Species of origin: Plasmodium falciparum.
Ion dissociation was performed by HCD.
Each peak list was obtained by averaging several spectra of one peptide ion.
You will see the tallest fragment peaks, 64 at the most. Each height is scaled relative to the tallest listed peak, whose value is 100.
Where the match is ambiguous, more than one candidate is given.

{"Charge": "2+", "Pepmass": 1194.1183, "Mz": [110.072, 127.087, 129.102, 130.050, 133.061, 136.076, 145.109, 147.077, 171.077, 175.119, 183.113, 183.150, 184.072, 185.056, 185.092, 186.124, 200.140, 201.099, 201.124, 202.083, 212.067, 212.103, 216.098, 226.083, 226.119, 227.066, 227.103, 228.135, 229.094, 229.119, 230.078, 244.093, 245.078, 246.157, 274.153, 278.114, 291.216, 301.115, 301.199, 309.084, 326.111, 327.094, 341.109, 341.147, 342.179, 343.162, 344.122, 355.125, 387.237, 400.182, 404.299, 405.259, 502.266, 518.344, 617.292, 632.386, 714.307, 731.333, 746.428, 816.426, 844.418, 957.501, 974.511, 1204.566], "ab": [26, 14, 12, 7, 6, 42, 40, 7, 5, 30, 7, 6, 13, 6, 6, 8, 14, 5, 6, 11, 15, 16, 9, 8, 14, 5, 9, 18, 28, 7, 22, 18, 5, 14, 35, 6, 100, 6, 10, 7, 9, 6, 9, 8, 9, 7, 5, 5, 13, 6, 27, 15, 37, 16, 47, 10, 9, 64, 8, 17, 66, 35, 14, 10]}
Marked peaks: 145.109 = whole tag, 200.140 = NL-CO internal, 201.099 = NN-CO internal, 201.124 = ID-CO internal, 202.083 = DN-CO internal, 228.135 = NL internal, 229.094 = NN internal, 229.119 = ID internal, 230.078 = DN internal, 246.157 = a1, 274.153 = b1, 291.216 = y1, 342.179 = NNI internal, 343.162 = DNL internal, 344.122 = DNN internal, 387.237 = b2, 404.299 = y2, 502.266 = b3, 518.344 = y3, 617.292 = b4, 632.386 = y4, 714.307 = b5-NH3, 731.333 = b5, 746.428 = y5, 816.426 = a6, 844.418 = b6, 957.501 = b7, 974.511 = y7, 1204.566 = y9
Best match: [+144.1021]-EIDDNLLLLDDNNNNNIK[+144.1021]
Match probability: 0.99
PTMs: an iTRAQ 4-plex tag on the N-terminus and an iTRAQ 4-plex tag on K18 | Chemical formula: C95[13C]6H167N27[15N]2O37 | Theoretical neutral mass: 2386.2220 Da | Cleavages seen: 14 of 17